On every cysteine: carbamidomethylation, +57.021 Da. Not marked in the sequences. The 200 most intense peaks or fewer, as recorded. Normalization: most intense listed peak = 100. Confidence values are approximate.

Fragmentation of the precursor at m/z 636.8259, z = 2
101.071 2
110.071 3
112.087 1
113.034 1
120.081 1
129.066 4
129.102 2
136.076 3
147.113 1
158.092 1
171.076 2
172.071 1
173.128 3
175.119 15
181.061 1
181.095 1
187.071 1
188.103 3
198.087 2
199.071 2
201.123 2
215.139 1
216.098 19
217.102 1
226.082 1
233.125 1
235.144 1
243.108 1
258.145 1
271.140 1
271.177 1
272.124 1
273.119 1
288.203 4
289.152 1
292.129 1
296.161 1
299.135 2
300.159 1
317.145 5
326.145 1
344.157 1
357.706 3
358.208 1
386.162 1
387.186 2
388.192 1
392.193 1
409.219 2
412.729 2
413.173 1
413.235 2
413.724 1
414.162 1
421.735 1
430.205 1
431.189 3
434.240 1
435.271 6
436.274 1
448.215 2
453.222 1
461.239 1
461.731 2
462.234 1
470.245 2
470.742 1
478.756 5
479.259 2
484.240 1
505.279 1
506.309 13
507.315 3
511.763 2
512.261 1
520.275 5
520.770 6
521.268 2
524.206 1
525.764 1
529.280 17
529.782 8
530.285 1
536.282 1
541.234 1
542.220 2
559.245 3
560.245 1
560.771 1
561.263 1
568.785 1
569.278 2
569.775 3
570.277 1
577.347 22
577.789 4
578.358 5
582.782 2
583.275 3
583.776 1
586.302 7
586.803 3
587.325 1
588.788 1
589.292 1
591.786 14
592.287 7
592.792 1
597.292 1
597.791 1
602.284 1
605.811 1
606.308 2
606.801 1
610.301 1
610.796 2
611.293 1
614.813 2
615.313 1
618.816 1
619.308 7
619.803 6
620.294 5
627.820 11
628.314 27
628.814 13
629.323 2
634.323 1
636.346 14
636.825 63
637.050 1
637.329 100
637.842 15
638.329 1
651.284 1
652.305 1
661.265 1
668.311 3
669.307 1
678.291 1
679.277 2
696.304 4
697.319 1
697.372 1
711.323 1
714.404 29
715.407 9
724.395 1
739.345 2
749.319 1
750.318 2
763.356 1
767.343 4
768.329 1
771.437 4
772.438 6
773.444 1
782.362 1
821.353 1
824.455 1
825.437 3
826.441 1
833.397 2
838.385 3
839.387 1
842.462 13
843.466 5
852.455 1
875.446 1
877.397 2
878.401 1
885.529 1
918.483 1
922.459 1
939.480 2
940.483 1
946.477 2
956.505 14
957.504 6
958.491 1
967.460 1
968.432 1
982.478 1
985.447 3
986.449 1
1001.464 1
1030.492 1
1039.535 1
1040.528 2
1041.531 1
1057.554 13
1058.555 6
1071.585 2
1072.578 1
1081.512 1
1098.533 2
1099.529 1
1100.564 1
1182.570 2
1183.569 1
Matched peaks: 101.071 Q immonium, 110.071 H immonium, 112.087 R-NH3 immonium, 120.081 F immonium, 158.092 y1-NH3, 175.119 y1, 188.103 a2, 198.087 b2-H2O, 199.071 b2-NH3, 216.098 b2, 217.102 b2 13C, 243.108 internal-NQ, 271.177 y2-NH3, 288.203 y2, 289.152 a3, 299.135 b3-H2O, 317.145 b3, 326.145 internal-TNQ-H2O, 344.157 internal-TNQ, 357.706 y6++, 358.208 y6++ 13C, 413.173 b4-H2O, 414.162 b4-NH3, 421.735 y7++, 431.189 b4, 435.271 y3, 436.274 y3 13C, 470.245 y8-NH3++, 470.742 y8-NH3++ 13C, 478.756 y8++, 479.259 y8++ 13C, 506.309 y4, 507.315 y4 13C, 520.275 y9-H2O++, 520.770 y9-NH3++, 521.268 y9-NH3++ 13C, 529.280 y9++, 529.782 y9++ 13C, 530.285 y9++ 13C2, 541.234 b5-H2O, 542.220 b5-NH3, 559.245 b5, 560.245 b5 13C, 577.347 y5, 577.789 y10-NH3++, 586.302 y10++, 586.803 y10++ 13C, 627.820 parent-H2O++, 628.314 parent-NH3++, 628.814 parent-NH3++ 13C, 636.825 parent++, 668.311 a6, 678.291 b6-H2O, 679.277 b6-NH3, 696.304 b6, 697.372 y6-NH3, 714.404 y6, 715.407 y6 13C, 739.345 a7, 750.318 b7-NH3, 767.343 b7, 821.353 b8-NH3, 825.437 y7-NH3, 826.441 y7-NH3 13C, 838.385 b8, 839.387 b8 13C, 842.462 y7, 843.466 y7 13C, 939.480 y8-NH3, 940.483 y8-NH3 13C, 956.505 y8, 957.504 y8 13C, 985.447 b9, 986.449 b9 13C, 1039.535 y9-H2O, 1040.528 y9-NH3, 1041.531 y9-NH3 13C, 1057.554 y9, 1058.555 y9 13C, 1081.512 b10-NH3, 1098.533 b10, 1099.529 b10 13C
Rank 1: TNTNQHAAFLR (near certain, 99%)
Modifications: none
Calculated monoisotopic mass: 1271.6371 Da
Share of listed intensity explained: 58%
Backbone bonds with an ion: 10 of 10
Termini: one end was not made by the enzyme

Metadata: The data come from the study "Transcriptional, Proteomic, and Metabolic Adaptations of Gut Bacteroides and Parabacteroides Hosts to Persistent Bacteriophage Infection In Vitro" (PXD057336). enzyme=trypsin. Instrument and fragmentation method: Orbitrap Exploris 480, HCD.